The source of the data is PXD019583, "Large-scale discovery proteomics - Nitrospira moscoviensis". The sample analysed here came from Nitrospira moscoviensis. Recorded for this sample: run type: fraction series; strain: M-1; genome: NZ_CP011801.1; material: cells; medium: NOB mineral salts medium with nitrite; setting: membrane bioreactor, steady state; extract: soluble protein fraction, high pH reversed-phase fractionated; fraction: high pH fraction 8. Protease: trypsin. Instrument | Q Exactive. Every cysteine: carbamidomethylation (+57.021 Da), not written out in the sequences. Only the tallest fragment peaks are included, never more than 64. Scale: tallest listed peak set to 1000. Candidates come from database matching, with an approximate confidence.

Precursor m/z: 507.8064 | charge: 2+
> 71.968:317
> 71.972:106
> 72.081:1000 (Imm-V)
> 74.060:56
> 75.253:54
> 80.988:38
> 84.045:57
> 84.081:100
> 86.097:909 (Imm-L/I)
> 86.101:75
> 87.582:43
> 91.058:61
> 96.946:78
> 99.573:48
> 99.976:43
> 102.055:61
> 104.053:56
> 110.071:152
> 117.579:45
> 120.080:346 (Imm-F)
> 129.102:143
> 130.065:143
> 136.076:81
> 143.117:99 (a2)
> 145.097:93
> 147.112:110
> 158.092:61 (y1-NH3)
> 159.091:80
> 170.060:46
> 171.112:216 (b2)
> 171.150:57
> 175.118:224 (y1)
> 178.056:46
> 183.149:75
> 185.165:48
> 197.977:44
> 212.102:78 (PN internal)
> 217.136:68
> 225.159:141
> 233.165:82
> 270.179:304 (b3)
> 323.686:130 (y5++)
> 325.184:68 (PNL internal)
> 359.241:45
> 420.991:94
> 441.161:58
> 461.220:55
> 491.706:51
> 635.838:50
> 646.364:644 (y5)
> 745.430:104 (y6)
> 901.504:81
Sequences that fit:
- LGVVPNLFR (probable, 90%)
PTMs: none
Calculated monoisotopic mass: 1013.6022 Da
Precursor mass error: -3.9 ppm
Bond coverage: 4 of 8
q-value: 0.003
Protein: Putative peroxidase-related enzyme (NITMOv2_4243, A0A0K2GI60)
Protein's organism: Nitrospira moscoviensis
Neutral mass: 1013.598 Da
Order not fixed by the main ion series: L1-G2, P5-F8